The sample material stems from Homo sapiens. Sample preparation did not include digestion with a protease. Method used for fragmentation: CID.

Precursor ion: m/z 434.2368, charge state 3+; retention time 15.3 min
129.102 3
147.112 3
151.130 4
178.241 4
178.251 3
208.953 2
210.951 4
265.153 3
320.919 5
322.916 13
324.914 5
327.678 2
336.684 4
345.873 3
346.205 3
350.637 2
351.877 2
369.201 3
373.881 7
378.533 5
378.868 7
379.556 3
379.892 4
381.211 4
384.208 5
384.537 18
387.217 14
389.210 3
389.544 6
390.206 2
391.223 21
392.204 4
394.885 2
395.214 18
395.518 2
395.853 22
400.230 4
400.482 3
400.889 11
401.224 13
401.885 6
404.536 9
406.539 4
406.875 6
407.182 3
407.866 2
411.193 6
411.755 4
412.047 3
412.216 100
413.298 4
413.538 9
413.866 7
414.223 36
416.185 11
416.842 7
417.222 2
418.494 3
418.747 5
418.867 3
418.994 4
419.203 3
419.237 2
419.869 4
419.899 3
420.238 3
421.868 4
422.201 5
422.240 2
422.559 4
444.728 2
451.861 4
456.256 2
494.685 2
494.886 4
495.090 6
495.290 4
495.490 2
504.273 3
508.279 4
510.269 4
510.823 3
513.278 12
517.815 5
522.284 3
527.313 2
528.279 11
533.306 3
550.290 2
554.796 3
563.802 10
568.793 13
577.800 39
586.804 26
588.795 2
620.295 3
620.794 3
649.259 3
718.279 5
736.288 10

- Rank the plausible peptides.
  * ERIEINRNEK (good)

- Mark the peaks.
  y1 147.11, y6++ 387.22, y8++ 508.28, y9+++ 391.22, b4 528.28, b7++ 456.26, b8++ 513.28, b9++ 577.80, y1-H2O 129.10, b4-H2O 510.27, b6-H2O++ 369.20, b8-H2O++ 504.27, b9-H2O++ 568.79